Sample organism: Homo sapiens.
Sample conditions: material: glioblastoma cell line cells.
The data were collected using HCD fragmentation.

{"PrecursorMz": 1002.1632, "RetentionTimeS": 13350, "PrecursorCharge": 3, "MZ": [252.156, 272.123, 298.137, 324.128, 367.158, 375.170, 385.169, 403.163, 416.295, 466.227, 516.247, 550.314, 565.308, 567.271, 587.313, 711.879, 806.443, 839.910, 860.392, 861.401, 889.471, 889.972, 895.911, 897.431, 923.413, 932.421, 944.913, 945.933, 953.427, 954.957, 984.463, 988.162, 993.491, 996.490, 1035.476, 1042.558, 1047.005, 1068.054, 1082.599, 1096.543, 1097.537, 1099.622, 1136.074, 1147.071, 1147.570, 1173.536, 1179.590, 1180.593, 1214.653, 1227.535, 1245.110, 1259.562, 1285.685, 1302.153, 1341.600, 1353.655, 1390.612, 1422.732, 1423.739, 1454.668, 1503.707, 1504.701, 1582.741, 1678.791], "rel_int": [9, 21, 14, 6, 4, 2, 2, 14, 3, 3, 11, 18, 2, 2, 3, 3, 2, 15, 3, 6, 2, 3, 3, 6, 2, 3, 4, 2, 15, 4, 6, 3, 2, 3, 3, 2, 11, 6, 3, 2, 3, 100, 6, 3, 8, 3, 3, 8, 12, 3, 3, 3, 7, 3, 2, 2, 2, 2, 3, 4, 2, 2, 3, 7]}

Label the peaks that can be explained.
565.31 y4
806.44 y6
1099.62 y9
550.31 y9^2
1214.65 y10
1285.69 y11
1422.73 y12
711.88 y12^2
889.47 y15^2
1136.07 y19^2
1179.59 y20^2
1245.11 y21^2
1423.74 y24^2
272.12 b2
403.16 b3
516.25 b4
984.46 b8
1227.54 b10
1341.60 b11
1454.67 b12
1582.74 b13
860.39 b14^2
895.91 b15^2
953.43 b16^2
1082.60 y9-NH3
944.91 b16-NH3^2
375.17 a3
996.49 prec-NH3^3
324.13 HAD internal
889.97 y15^2+i

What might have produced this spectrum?
#1 (carb)-DLMLMSHLQDNIQHADPPVQILYNR | 99%

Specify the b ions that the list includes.
b2, b3, b4, b8, b10, b11, b12, b13, b14, b15 and b16.

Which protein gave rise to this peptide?
Eukaryotic translation initiation factor 3 subunit C-like protein (EIF3CL, B5ME19), residues 588 to 612; the same sequence is also encoded elsewhere (other genes: 1).

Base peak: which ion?
The peak at m/z 1099.622 is y9: the last 9 residues (PPVQILYNR), charge 1+.